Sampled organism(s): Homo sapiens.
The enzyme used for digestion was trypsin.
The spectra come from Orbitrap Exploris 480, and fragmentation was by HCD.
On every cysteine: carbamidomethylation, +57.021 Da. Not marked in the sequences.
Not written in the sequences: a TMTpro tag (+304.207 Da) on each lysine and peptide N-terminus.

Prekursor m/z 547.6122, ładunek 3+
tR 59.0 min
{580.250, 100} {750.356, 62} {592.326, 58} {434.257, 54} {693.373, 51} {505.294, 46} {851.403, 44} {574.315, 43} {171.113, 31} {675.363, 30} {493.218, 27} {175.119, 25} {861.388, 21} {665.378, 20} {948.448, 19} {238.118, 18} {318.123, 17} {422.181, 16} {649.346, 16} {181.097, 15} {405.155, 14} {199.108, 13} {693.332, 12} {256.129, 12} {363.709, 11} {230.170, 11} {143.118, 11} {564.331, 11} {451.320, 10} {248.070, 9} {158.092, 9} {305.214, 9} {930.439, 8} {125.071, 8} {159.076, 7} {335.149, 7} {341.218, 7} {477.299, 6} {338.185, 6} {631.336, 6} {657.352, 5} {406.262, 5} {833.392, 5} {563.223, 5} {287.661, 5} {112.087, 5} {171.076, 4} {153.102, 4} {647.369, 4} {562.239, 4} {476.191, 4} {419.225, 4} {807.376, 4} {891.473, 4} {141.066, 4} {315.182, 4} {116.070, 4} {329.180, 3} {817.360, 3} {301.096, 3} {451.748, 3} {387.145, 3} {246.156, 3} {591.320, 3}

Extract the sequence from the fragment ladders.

The neutral mass is 1639.815 Da for the 3+ precursor at m/z 547.6122.

y ladder as read from the C-terminus, with water plus a proton (19.018) as the base:
y1 175.119: +156.101 = R
y2 335.149: +160.030 = C(+57.02)
y3 422.181: +87.032 = S
y4 493.218: +71.037 = A
y5 580.250: +87.032 = S
y6 693.332: +113.082 = L/I
y7 750.356: +57.024 = G
y8 851.403: +101.047 = T
y9 948.448: +97.045 = P
Gap between the last y ion and the whole peptide (MH+): 692.37 = an open gap

b series, reading in from the N-terminus, initial value a proton (1.007):
b1 434.257: +433.250 = E with the terminal +304.21
b2 505.294: +71.037 = A
b3 592.326: +87.032 = S
b4 693.373: +101.047 = T
b6 891.473: +198.100 = possibly P + T

EASTPTGISASCR matches; calculated mass 1639.816 Da. Caveat: nothing in these steps tells L from I.

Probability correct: 99%
Identified fragments:
ion	m/z
y5	580.250
y7	750.356
b3	592.326
b1	434.257
b4	693.373
b2	505.294
y8	851.403
b3-H2O	574.315
internal GI	171.113
b4-H2O	675.363
y4	493.218
y1	175.119
a4	665.378
y9	948.448
internal PTG-H2O	238.118
y2-NH3	318.123
y3	422.181
internal TP-H2O	181.097
y3-NH3	405.155
internal TP	199.108
y6	693.332
internal PTG	256.129
internal GI-CO	143.118
a3	564.331
internal SC	248.070
y1-NH3	158.092
whole tag	305.214
y9-H2O	930.439
internal AS	159.076
y2	335.149
a2	477.299
a1	406.262
y8-H2O	833.392
y5-NH3	563.223
immonium R-NH3	112.087
y5-H2O	562.239
y4-NH3	476.191
b6	891.473
internal AS-H2O	141.066
internal GISA	329.180